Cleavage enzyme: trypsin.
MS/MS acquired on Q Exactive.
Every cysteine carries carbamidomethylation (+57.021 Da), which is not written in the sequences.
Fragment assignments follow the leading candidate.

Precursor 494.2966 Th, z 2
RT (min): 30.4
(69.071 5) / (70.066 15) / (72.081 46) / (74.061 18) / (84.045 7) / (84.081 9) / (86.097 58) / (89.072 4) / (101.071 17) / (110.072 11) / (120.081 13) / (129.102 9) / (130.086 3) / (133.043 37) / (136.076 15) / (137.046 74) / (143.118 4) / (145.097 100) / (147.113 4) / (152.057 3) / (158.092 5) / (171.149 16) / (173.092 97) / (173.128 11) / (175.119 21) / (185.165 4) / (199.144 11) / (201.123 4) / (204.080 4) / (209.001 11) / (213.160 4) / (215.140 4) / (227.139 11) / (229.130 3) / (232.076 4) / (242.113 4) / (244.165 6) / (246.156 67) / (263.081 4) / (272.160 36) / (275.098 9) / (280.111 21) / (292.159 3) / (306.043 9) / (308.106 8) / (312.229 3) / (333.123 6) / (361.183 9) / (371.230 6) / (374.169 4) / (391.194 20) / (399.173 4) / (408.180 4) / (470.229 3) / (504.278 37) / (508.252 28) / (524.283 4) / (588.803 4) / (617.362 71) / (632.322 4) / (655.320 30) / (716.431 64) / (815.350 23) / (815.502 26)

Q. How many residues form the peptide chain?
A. Length: 9 residues.

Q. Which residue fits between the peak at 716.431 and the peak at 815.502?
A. A difference of 99.071 is observed; it matches valine (V), residue mass 99.068.

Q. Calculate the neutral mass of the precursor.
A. Neutral mass = 2 × (m/z − 1.00728) = 986.579 Da.

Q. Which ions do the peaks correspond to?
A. {"y1": 175.119, "y3": 391.194, "y4": 504.278, "y5": 617.362, "y6": 716.431, "y7": 815.502, "b2": 173.092, "b3": 272.160, "b4": 371.230, "y1-17": 158.092, "y3-17": 374.169, "a1": 74.061, "a2": 145.097, "a3": 244.165, "int(VV-28)": 171.149, "int(LS-28)": 173.128, "int(VL-28)": 185.165, "int(VV)": 199.144, "int(LS)": 201.123, "int(VL)": 213.160, "int(VVL)": 312.229, "immonium V": 72.081, "immonium E-18": 84.045, "immonium L/I": 86.097}

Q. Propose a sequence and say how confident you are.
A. TAVVLLSER
Match confidence: 99%
Alternatives: none found

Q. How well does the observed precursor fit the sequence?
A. Referenced to the computed m/z of 494.2953, the error is +2.6 ppm.